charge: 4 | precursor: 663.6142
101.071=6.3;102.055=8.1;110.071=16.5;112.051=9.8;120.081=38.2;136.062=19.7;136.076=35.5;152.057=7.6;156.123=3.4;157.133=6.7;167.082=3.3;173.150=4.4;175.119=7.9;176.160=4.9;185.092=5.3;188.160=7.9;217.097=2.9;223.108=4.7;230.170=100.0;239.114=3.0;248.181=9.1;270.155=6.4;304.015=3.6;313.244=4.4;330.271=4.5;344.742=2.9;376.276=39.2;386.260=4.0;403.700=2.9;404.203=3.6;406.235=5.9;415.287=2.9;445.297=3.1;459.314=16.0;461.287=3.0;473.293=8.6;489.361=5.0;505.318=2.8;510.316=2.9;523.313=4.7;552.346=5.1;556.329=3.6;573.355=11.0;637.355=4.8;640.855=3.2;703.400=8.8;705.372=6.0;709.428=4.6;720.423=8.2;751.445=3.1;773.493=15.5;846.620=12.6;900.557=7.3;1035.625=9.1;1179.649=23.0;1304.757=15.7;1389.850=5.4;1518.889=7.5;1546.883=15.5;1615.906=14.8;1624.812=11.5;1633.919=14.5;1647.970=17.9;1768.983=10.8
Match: DK[+229.1629]VSSK[+229.1629]NSLESYAFNM[+15.9949]K[+229.1629] (99%)
Chemical formula: C108[13C]12H194N25[15N]3O36S; Monoisotopic mass: 2650.4245 Da; Intensity explained: 53%; Cleavages seen: 9 of 16; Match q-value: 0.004; Protein's organism: Homo sapiens; Precursor neutral mass: 2650.428 Da
Fragment assignments:
- Imm-E, 102.06
- Imm-F, 120.08
- Imm-Y, 136.08
- intact tag, 230.17
- y1, 376.28
- a2, 445.30
- y2-CH4SO, 459.31
- b2, 473.29
- y2, 523.31
- b6 2+, 552.35
- y3-CH4SO, 573.36
- y3, 637.36
- b9 2+, 709.43
- y4-CH4SO, 720.42
- b8, 1304.76
- a10, 1518.89
- b10, 1546.88
- b11-H2O, 1615.91
- b11, 1633.92

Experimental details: Species: Homo sapiens. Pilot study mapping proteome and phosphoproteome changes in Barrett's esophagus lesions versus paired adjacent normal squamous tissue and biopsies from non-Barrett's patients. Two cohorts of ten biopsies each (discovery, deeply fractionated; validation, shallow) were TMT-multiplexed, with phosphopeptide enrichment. Recorded for this sample: material: esophageal biopsy; multiplexed: Barrett's esophagus, paired adjacent normal and non-Barrett's control biopsies. Protease for the digest: trypsin. The instrument in this experiment was Q Exactive HF-X. Processing: isotope clusters collapsed and converted to charge 1; other peaks left as measured.